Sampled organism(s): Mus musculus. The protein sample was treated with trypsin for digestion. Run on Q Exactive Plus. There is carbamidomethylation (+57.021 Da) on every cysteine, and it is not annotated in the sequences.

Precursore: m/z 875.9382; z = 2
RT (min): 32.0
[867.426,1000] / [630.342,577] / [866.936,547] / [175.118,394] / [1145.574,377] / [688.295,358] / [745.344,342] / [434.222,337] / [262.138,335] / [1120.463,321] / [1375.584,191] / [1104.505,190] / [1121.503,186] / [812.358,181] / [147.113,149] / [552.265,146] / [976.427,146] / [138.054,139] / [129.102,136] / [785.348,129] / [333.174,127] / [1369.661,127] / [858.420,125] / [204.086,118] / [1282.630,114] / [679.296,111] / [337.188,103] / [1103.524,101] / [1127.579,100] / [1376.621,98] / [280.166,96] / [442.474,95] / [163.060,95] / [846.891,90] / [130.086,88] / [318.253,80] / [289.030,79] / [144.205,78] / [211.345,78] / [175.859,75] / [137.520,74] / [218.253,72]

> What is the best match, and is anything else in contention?
1. QGPVSHSATQQPVTADK - 0.99

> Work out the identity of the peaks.
mz,ion
867.43,prec-NH3^2+
630.34,y6
866.94,prec-H2O^2+
1145.57,y11
434.22,y4
262.14,y2
1104.51,b11-NH3
147.11,y1
552.27,b11-H2O^2+
129.10,y1-H2O
333.17,y3
1369.66,y13
1282.63,y12
1103.52,b11-H2O
130.09,y1-NH3

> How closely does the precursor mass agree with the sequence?
That is an error of -1.6 ppm, since the calculated m/z is 875.9396.

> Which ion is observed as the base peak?
The ion at m/z 867.426 is prec-NH3^2+, corresponding to the whole peptide after loss of ammonia.

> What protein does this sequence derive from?
WW domain-containing adapter protein with coiled-coil (Wac, Q924H7), residues 487 to 503.

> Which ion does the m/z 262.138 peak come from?
The m/z 262.138 peak is y2, meaning the last 2 residues (DK), charge 1+.